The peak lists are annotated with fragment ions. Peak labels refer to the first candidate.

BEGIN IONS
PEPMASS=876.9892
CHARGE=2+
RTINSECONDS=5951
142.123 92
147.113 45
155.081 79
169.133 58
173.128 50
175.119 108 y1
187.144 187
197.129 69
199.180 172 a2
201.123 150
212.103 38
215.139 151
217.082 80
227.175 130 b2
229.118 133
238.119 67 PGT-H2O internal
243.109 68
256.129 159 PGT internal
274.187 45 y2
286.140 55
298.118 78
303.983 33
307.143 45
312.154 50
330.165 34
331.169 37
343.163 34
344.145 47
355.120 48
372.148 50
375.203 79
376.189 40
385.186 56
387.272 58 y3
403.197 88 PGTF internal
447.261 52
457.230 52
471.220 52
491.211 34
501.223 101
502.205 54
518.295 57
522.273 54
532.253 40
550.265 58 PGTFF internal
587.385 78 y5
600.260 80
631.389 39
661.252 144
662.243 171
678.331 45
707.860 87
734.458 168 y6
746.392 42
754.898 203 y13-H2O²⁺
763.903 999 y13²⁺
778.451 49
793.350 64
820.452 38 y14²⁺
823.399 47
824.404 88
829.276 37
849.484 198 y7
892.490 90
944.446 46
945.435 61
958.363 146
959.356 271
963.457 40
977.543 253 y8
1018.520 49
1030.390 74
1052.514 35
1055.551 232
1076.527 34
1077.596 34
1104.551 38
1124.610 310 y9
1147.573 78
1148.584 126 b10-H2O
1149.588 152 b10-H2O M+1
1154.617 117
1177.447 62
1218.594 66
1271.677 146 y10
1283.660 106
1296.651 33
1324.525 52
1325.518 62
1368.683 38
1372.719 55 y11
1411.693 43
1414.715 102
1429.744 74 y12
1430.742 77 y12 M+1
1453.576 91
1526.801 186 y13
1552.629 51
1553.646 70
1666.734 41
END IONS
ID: LLPGTFFQDFSLLVR
Confidence: confident
PTMs: none; Molecular formula: C85H129N19O21; Precursor error: +1.6 ppm; Explained intensity: 42%; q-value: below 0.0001; Protein match: Collagen type XVIII alpha 1 chain (COL18A1, F1N6W9); Protein's organism: Bos taurus; Precursor neutral mass: 1751.964 Da; Order not fixed by the main ion series: S11-L12

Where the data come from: Material from Bos taurus was analysed. Recorded for this sample: material: testes parenchyma. Cleavage enzyme: trypsin. Acquisition details: instrument Q Exactive, fragmentation HCD.